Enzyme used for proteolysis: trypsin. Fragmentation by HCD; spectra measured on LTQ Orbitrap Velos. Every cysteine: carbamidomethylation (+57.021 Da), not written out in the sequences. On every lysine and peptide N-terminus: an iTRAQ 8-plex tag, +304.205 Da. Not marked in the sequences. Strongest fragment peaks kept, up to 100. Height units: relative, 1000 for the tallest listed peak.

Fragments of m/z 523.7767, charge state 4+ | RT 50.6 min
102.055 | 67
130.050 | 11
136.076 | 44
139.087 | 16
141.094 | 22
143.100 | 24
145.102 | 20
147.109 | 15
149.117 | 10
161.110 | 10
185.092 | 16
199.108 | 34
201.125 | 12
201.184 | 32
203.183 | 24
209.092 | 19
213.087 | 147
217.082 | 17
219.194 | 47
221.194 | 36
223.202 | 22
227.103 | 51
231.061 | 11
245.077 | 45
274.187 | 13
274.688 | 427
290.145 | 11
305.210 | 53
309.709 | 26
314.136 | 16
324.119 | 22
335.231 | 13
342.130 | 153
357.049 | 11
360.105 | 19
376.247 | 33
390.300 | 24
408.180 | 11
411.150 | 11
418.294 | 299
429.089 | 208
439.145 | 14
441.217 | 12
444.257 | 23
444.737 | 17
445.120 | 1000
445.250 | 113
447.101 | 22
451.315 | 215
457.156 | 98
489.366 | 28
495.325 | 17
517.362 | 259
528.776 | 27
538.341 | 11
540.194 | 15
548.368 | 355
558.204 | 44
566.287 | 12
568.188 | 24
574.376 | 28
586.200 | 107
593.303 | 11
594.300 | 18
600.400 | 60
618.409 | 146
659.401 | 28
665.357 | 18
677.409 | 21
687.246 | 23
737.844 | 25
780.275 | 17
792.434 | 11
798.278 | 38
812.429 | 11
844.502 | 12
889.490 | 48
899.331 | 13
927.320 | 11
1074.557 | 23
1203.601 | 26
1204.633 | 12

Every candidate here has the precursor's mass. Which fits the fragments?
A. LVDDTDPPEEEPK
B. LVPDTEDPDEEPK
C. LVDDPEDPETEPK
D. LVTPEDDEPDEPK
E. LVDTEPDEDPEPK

Candidate D, LVTPEDDEPDEPK.

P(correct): 0.99
Peak assignments:
102.06  immonium E
185.09  internal PD-CO
199.11  internal TP
201.13  internal VT
209.09  internal PE-H2O
213.09  internal PD
217.08  internal ED-CO
227.10  internal PE
231.06  internal DD
245.08  internal ED
274.69  y2²⁺
305.21  tag ion
324.12  internal PED-H2O
342.13  internal PED
360.11  internal EDD
390.30  a1
418.29  b1
445.25  y5²⁺
451.32  y1
457.16  internal PEDD
489.37  a2
517.36  b2
548.37  y2
586.20  internal PEDDE
600.40  b3-H2O
618.41  b3
659.40  y3-H2O
677.41  y3
737.84  y10²⁺
792.43  y4
844.50  b5
889.49  y5
1074.56  b7
1203.60  b8